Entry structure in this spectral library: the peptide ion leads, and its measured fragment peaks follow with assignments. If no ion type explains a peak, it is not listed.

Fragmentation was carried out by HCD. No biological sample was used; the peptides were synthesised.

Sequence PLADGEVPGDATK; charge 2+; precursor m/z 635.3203
147.113	0.10 [y1]
173.092	0.54 [internal-AT]
183.149	0.55 [a2]
211.144	0.58 [b2]
282.182	0.23 [b3]
288.118	0.14 [internal-DAT]
319.197	0.10 [y3]
397.208	0.33 [b4]
583.273	0.13 [b6]
588.298	0.68 [y6]
626.312	0.29 [parent-H2O 2+]
682.341	0.23 [b7]
687.367	0.16 [y7]
816.412	0.08 [y8]
873.431	0.28 [y9]
988.452	0.38 [y10]
1059.494	1.00 [y11]
1172.582	0.13 [y12]
Certainty: 0.99

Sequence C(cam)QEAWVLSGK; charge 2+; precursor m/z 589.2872
129.102	0.02 [y1-H2O]
133.043	0.07 [a1]
147.113	0.03 [y1]
204.134	0.11 [y2]
261.102	0.02 [a2]
272.070	0.10 [b2-NH3]
289.096	0.41 [b2]
291.166	0.28 [y3]
401.111	0.06 [b3-NH3]
404.250	0.24 [y4]
418.140	0.20 [b3]
472.150	0.07 [b4-NH3]
489.176	0.14 [b4]
500.267	0.03 [y9-H2O 2+]
503.318	0.23 [y5]
509.273	0.02 [y9 2+]
580.282	0.89 [parent-H2O 2+]
580.779	1.00 [parent-NH3 2+]
647.263	0.02 [a5]
658.225	0.05 [b5-NH3]
675.256	0.08 [b5]
689.399	0.29 [y6]
746.328	0.02 [a6]
757.298	0.04 [b6-NH3]
760.437	0.30 [y7]
774.322	0.09 [b6]
887.409	0.08 [b7]
889.477	0.63 [y8]
974.441	0.04 [b8]
1000.505	0.04 [y9-NH3]
1017.533	0.03 [y9]
Certainty: 0.99

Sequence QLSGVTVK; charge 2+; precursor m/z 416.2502
129.102	0.04 [y1-H2O]
130.086	0.03 [y1-NH3]
145.061	0.01 [internal-SG]
147.113	0.11 [y1]
201.124	0.01 [internal-LS]
214.155	0.11 [a2]
224.139	0.03 [b2-H2O]
225.123	0.06 [b2-NH3]
242.150	0.04 [b2]
246.181	0.05 [y2]
286.673	0.01 [y6-H2O 2+]
295.679	0.11 [y6 2+]
312.155	0.04 [b3-NH3]
345.176	0.01 [internal-SGVT]
347.229	0.18 [y3]
369.177	0.04 [b4-NH3]
407.245	1.00 [parent-H2O 2+]
446.297	0.05 [y4]
467.261	0.01 [b5-H2O]
468.243	0.01 [b5-NH3]
503.319	0.15 [y5]
568.309	0.04 [b6-H2O]
569.296	0.01 [b6-NH3]
572.342	0.02 [y6-H2O]
590.351	0.46 [y6]
667.377	0.02 [b7-H2O]
703.434	0.04 [y7]
Certainty: 0.99

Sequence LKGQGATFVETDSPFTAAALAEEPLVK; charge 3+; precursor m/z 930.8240
129.102	0.09 [y1-H2O]
130.086	0.04 [y1-NH3]
147.113	0.22 [y1]
246.180	0.05 [y2]
456.318	0.47 [y4]
555.326	0.05 [b6]
585.362	0.22 [y5]
624.319	0.04 [b12 2+]
656.372	0.04 [b7]
667.833	0.07 [b13 2+]
714.404	0.60 [y6]
719.904	0.03 [y14-H2O 2+]
728.906	0.22 [y14 2+]
772.421	0.06 [y15 2+]
780.888	0.04 [b15-H2O 2+]
785.441	1.00 [y7]
789.895	0.07 [b15 2+]
790.394	0.08 [b15 2+ iso1]
803.448	0.05 [b8]
831.417	0.08 [b16-H2O 2+]
831.915	0.09 [b16-H2O 2+ iso1]
840.417	0.15 [b16 2+]
866.929	0.21 [b17-H2O 2+]
875.937	0.20 [b17 2+]
898.525	0.69 [y8]
902.950	0.16 [b18-NH3 2+]
911.456	0.40 [b18 2+]
924.815	0.18 [parent-H2O 3+]
937.970	0.18 [b19-H2O 2+]
944.981	0.04 [y18 2+]
945.480	0.07 [y18 2+ iso1]
946.975	0.57 [b19 2+]
969.562	0.54 [y9]
994.511	0.13 [y19 2+]
1003.516	0.38 [b20 2+]
1030.033	0.07 [b21-H2O 2+]
1031.549	0.06 [b10]
1039.034	0.21 [b21 2+]
1040.597	0.44 [y10]
1103.562	0.12 [b22 2+]
1111.635	0.19 [y11]
1168.082	0.19 [b23 2+]
1212.683	0.09 [y12]
1247.634	0.05 [b12]
1322.682	0.08 [b26 2+]
1323.180	0.15 [b26 2+ iso1]
1334.658	0.12 [b13]
1456.807	0.07 [y14]
Certainty: 0.99